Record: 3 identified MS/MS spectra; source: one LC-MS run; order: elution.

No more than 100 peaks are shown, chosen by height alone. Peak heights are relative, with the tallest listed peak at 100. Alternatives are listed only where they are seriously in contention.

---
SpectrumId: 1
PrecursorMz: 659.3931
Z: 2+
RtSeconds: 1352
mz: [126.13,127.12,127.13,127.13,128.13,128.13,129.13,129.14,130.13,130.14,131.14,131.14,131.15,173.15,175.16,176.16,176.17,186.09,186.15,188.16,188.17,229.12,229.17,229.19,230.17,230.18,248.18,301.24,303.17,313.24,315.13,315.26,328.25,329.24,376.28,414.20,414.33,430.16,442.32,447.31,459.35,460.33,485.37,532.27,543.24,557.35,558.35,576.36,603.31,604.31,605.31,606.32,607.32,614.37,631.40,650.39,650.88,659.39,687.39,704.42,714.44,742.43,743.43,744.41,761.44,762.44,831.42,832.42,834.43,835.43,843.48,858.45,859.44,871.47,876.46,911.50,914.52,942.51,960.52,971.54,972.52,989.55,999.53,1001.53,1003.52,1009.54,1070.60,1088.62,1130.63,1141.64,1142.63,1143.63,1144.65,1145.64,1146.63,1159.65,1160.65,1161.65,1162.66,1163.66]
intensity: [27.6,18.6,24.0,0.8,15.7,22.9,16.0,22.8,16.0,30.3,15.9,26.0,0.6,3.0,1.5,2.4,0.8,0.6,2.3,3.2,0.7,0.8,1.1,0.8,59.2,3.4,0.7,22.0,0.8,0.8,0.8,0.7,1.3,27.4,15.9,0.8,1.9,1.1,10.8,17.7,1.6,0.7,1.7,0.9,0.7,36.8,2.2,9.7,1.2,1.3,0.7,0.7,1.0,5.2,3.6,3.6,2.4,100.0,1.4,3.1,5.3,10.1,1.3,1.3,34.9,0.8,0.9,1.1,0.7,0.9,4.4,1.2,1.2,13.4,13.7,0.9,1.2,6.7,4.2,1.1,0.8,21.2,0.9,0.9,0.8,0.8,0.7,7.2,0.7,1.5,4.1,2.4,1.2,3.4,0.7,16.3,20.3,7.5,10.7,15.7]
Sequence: [+229.1629]-VLDGQEAK[+229.1629]
Certainty: very strong
Bond coverage: 7 of 7; Neutral mass: 1316.772 Da
Fragment matches: 376.28 y1+; 447.31 y2+; 576.36 y3+; 704.42 y4+; 761.44 y5+; 876.46 y6+; 989.55 y7+; 329.24 b1+; 442.32 b2+; 557.35 b3+; 614.37 b4+; 742.43 b5+; 871.47 b6+; 942.51 b7+; 558.35 y3-H2O+; 687.39 y4-NH3+; 744.41 y5-NH3+; 858.45 y6-H2O+; 859.44 y6-NH3+; 971.54 y7-H2O+; 972.52 y7-NH3+; 301.24 a1+; 414.33 a2+; 714.44 a5+; 843.48 a6+; 914.52 a7+; 650.39 precursor-H2O++; 650.88 precursor-NH3++; 659.39 precursor++; 186.09 int(GQ); 229.12 int(LD); 315.13 int(GQE); 414.20 int(LDGQ); 430.16 int(DGQE); 230.17 whole tag; 126.13 tag reporter; 127.12 tag reporter; 127.13 tag reporter; 127.13 tag reporter; 128.13 tag reporter; 128.13 tag reporter; 129.13 tag reporter; 129.14 tag reporter; 130.13 tag reporter; 130.14 tag reporter; 131.14 tag reporter; 131.14 tag reporter; 131.15 tag reporter; 762.44 y5+ iso1

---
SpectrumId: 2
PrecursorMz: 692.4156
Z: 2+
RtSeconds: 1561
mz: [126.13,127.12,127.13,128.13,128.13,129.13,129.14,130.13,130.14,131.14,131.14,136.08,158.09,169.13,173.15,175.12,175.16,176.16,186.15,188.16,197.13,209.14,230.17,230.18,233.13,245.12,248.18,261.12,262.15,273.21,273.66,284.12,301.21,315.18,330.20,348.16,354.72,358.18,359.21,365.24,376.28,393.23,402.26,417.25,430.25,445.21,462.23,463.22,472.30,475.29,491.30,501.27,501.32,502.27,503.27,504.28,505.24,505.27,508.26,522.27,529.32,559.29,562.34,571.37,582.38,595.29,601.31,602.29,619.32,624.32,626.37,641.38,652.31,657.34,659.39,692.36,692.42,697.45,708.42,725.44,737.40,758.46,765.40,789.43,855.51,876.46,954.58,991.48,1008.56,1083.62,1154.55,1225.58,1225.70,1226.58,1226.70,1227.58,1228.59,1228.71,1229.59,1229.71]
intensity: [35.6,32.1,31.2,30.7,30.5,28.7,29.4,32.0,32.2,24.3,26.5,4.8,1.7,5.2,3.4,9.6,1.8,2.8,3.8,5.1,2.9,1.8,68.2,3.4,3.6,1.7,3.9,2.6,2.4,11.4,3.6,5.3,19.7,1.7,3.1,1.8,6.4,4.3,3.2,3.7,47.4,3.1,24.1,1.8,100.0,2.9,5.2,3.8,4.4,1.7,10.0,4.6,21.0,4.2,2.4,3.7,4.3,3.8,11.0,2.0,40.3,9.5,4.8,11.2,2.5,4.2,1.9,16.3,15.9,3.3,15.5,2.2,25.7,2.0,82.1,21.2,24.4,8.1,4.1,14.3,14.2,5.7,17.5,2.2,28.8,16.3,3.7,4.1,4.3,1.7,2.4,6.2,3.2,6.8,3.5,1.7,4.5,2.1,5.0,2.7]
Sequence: [+229.1629]-AEVPVPADK[+229.1629]
Certainty: very strong
Bond coverage: 8 of 8; Neutral mass: 1382.817 Da
Fragment matches: 376.28 y1+; 491.30 y2+; 562.34 y3+; 659.39 y4+; 330.20 y4++; 758.46 y5+; 855.51 y6+; 954.58 y7+; 1083.62 y8+; 301.21 b1+; 430.25 b2+; 529.32 b3+; 626.37 b4+; 725.44 b5+; 1008.56 b8+; 641.38 y4-H2O+; 273.21 a1+; 402.26 a2+; 501.32 a3+; 697.45 a5+; 692.42 precursor++; 169.13 int(VP-CO); 197.13 int(VP); 284.12 int(PAD); 230.17 whole tag; 126.13 tag reporter; 127.12 tag reporter; 127.13 tag reporter; 128.13 tag reporter; 128.13 tag reporter; 129.13 tag reporter; 129.14 tag reporter; 130.13 tag reporter; 130.14 tag reporter; 131.14 tag reporter; 131.14 tag reporter

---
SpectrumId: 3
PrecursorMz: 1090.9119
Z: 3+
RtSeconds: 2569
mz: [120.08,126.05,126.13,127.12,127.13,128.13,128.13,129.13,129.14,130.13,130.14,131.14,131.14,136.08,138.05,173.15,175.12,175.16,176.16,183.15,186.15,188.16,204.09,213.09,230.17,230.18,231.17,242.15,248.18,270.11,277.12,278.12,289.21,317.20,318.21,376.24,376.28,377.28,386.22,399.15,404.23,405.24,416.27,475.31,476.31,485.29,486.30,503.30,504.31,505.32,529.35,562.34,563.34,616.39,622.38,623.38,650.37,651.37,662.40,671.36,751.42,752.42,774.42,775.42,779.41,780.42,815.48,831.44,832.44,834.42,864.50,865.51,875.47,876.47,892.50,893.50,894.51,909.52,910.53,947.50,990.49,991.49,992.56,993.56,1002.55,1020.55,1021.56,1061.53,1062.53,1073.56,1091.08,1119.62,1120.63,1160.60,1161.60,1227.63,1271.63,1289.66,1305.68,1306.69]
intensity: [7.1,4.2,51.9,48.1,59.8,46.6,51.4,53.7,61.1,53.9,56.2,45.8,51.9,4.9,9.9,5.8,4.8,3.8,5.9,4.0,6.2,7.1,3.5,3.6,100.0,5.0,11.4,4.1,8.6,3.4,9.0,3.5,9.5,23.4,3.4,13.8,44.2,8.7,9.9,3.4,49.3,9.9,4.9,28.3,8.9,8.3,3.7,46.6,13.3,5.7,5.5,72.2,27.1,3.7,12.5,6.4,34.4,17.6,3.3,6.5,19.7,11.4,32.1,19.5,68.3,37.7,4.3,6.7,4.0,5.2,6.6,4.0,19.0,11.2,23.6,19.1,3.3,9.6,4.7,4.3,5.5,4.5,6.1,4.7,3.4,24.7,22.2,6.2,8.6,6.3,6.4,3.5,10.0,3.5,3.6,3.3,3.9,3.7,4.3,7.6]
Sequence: [+229.1629]-SVLSQAEEATVGHTEEATVIQAQSQAK[+229.1629]
Certainty: strong
Bond coverage: 8 of 26; Neutral mass: 3269.714 Da
Fragment matches: 376.28 y1+; 662.40 y4+; 317.20 b1+; 416.27 b2+; 529.35 b3+; 616.39 b4+; 815.48 b6+; 1073.56 b8+; 1227.63 b10-H2O+; 289.21 a1+; 230.17 whole tag; 126.13 tag reporter; 127.12 tag reporter; 127.13 tag reporter; 128.13 tag reporter; 128.13 tag reporter; 129.13 tag reporter; 129.14 tag reporter; 130.13 tag reporter; 130.14 tag reporter; 131.14 tag reporter; 131.14 tag reporter; 231.17 whole tag iso1; 318.21 b1+ iso1; 377.28 y1+ iso1

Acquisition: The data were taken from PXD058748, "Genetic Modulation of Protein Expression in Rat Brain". Material from Rattus norvegicus was analysed. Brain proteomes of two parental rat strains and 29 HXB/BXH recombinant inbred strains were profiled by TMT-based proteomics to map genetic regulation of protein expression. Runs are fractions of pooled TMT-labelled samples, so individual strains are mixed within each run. The sample: material: whole brain. Digestion enzyme: trypsin. Instrument: Orbitrap Fusion; fragmentation: HCD.